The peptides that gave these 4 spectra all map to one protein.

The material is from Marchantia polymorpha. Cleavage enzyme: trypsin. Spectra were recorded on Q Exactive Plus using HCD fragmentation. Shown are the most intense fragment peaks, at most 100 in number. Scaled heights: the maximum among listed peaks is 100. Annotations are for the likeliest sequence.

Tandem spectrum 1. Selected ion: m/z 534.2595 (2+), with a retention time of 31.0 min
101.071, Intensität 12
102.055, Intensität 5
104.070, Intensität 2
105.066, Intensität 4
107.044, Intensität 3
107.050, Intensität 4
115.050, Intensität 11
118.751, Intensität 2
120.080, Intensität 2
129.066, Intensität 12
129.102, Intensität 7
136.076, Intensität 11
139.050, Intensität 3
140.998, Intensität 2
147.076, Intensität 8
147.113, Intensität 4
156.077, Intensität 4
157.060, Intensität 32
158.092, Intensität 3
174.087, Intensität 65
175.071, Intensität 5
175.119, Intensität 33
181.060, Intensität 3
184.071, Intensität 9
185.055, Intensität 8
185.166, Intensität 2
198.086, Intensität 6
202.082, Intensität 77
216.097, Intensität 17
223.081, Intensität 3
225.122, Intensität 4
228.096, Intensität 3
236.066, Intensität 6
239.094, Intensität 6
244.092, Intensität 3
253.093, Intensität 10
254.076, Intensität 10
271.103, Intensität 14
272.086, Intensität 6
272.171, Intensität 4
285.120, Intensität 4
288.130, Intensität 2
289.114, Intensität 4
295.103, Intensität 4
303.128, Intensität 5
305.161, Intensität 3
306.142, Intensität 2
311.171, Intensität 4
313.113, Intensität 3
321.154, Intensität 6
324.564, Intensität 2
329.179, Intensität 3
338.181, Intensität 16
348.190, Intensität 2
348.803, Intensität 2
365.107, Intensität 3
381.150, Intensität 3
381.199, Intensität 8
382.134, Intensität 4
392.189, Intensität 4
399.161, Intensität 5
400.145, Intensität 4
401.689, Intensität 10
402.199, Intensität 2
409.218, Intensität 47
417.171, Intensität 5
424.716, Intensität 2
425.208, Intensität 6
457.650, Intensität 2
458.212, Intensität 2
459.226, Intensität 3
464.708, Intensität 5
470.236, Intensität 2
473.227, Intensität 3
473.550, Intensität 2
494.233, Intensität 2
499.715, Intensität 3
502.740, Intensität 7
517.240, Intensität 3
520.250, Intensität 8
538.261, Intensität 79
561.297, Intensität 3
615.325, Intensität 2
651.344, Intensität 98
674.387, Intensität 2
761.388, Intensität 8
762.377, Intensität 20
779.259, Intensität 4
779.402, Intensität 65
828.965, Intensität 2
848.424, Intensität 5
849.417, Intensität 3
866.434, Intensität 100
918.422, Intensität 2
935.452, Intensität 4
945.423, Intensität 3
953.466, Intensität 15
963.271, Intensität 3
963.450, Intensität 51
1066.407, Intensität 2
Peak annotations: y1+ = 175.12, y2+ = 338.18, y3+ = 409.22, y4+ = 538.26, y5+ = 651.34, y6+ = 779.40, y7+ = 866.43, y8+ = 953.47, b2+ = 202.08, b3+ = 289.11, b4+ = 417.17, y1-NH3+ = 158.09, y2-NH3+ = 321.15, y3-NH3+ = 392.19, y4-H2O+ = 520.25, y6-H2O+ = 761.39, y6-NH3+ = 762.38, y6-H2O++ = 381.20, y7-H2O+ = 848.42, y7-H2O++ = 424.72, y7-NH3++ = 425.21, y8-H2O+ = 935.45, b2-H2O+ = 184.07, b2-NH3+ = 185.06, b3-H2O+ = 271.10, b3-NH3+ = 272.09, b4-H2O+ = 399.16, b4-NH3+ = 400.15, a2+ = 174.09, internal SS-CO = 147.08, internal SS-H2O = 157.06, internal SS = 175.07, internal SQ-H2O = 198.09, internal SQ = 216.10, internal SSQ-H2O = 285.12, internal SSQ = 303.13, internal SQL-H2O = 311.17, internal SQL = 329.18, imm. Q = 101.07, imm. E = 102.06, imm. Y = 136.08
Top hit: NSSQLEAYR
Reliability: firm
Next best: none found

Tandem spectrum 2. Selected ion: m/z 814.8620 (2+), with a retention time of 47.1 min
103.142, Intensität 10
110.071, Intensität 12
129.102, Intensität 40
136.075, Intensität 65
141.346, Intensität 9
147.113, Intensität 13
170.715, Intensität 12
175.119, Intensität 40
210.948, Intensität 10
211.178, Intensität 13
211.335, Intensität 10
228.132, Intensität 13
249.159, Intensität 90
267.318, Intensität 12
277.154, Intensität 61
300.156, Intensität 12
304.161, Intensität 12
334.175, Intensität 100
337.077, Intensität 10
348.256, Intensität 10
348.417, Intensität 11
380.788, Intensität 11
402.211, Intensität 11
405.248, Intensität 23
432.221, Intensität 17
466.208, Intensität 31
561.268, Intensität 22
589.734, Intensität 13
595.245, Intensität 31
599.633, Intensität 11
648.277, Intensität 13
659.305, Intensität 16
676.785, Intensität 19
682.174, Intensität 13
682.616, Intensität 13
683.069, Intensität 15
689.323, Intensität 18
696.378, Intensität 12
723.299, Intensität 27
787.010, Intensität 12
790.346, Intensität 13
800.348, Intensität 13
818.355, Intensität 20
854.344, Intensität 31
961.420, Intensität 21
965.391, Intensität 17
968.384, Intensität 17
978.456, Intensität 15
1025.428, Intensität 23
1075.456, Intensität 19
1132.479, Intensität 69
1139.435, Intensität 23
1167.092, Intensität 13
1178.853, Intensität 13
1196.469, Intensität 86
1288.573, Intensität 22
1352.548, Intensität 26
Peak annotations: y1+ = 175.12, y4+ = 466.21, y5+ = 595.25, y6+ = 723.30, y7+ = 854.34, y8+ = 968.38, y9+ = 1025.43, y10+ = 1139.44, y11+ = 1196.47, y12++ = 648.28, y13+ = 1352.55, y13++ = 676.79, b2+ = 277.15, b3+ = 334.18, y6-CH4SO+ = 659.31, y7-CH4SO+ = 790.35, y10-CH4SO+ = 1075.46, y11-CH4SO+ = 1132.48, y11-H2O++ = 589.73, a2+ = 249.16, imm. Y = 136.08
Top hit: YLGVGNGNMQEGSM(+15.99)R
Reliability: firm
Next best: none found

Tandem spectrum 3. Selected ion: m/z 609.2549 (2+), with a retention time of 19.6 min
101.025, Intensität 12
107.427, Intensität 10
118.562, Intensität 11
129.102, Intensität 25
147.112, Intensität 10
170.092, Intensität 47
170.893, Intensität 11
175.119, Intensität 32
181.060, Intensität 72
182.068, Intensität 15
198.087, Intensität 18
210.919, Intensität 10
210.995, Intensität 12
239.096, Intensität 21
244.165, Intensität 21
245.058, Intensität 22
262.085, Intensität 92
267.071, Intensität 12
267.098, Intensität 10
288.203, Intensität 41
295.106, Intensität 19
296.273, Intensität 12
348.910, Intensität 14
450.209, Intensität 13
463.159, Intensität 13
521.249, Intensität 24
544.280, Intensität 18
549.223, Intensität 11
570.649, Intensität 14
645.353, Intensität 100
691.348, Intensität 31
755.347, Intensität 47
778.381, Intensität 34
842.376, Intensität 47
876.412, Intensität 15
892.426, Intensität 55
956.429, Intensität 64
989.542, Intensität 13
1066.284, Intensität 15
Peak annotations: y1+ = 175.12, y3+ = 450.21, y4+ = 521.25, y6+ = 755.35, y7+ = 842.38, y8+ = 956.43, b2+ = 262.09, b4+ = 463.16, y5-CH4SO+ = 544.28, y6-CH4SO+ = 691.35, y7-CH4SO+ = 778.38, y8-CH4SO+ = 892.43, b2-CH4SO+ = 198.09, b2-NH3+ = 245.06
Top hit: NM(+15.99)NSFSAM(+15.99)QR
Reliability: firm
Next best: none found

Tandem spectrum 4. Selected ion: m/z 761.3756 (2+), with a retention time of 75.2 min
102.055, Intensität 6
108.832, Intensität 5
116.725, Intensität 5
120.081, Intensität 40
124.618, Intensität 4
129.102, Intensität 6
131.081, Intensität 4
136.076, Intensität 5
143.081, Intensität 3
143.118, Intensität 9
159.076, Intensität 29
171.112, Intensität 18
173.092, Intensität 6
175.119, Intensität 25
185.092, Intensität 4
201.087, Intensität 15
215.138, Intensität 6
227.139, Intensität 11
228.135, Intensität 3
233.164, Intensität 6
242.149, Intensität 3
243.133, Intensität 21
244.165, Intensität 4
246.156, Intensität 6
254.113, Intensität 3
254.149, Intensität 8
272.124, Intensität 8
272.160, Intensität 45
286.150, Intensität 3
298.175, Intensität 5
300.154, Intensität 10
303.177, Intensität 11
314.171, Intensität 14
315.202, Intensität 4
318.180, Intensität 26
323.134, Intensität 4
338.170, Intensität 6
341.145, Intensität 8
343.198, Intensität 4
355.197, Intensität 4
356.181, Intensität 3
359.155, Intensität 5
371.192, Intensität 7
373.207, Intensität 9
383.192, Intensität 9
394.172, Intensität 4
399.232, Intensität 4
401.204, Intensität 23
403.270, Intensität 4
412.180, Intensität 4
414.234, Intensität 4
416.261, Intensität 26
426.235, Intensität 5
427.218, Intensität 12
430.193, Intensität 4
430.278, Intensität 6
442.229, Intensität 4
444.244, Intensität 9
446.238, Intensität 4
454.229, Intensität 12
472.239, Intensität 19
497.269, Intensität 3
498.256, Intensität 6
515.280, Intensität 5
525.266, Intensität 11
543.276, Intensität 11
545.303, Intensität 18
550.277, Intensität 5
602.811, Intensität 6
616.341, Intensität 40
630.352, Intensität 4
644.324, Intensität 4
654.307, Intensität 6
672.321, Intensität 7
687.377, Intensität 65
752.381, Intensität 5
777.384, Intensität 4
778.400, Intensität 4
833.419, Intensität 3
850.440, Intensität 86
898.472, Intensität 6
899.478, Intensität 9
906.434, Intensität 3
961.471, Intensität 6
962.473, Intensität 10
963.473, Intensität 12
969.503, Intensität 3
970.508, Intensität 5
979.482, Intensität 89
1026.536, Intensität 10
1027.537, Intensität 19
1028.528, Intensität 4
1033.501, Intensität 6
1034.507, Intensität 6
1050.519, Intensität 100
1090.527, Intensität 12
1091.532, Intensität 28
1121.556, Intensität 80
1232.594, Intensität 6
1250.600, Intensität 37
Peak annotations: y1+ = 175.12, y2+ = 303.18, y3+ = 416.26, y4+ = 545.30, y5+ = 616.34, y6+ = 687.38, y7+ = 850.44, y8+ = 979.48, y9+ = 1050.52, y10+ = 1121.56, y11+ = 1250.60, b2+ = 159.08, b3+ = 272.16, b4+ = 401.20, b5+ = 472.24, b6+ = 543.28, b7+ = 672.32, y2-NH3+ = 286.15, y3-NH3+ = 399.23, y7-NH3+ = 833.42, y8-H2O+ = 961.47, y9-NH3+ = 1033.50, y11-H2O+ = 1232.59, b3-H2O+ = 254.15, b4-H2O+ = 383.19, b5-H2O+ = 454.23, b6-H2O+ = 525.27, b7-H2O+ = 654.31, a2+ = 131.08, a3+ = 244.17, a4+ = 373.21, a5+ = 444.24, a6+ = 515.28, a7+ = 644.32, parent-H2O++ = 752.38, internal AA = 143.08, internal GL-CO = 143.12, internal GL = 171.11, internal EA-CO = 173.09, internal EA = 201.09, internal LE-CO = 215.14, internal LQ = 242.15, internal LE = 243.13, internal EAA-H2O = 254.11, internal EAA = 272.12, internal GLE = 300.15, internal LEA = 314.17, internal ELQ = 371.19, internal AELQ = 442.23, imm. E = 102.06, imm. Y = 136.08, y9-NH3+ M+1 = 1034.51
Top hit: TGLEAAEYAAELQR
Reliability: good
Next best: none found

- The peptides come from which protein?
  Glutamyl-tRNA(Gln) amidotransferase subunit B, chloroplastic/mitochondrial (GATB, A0A176WMY5).

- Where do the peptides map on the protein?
  TGLEAAEYAAELQR (270-283), YLGVGNGNMQEGSMR (287-301), NMNSFSAMQR (324-333), NSSQLEAYR (541-549).

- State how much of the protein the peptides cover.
  8% of the sequence (48 out of 586 residues).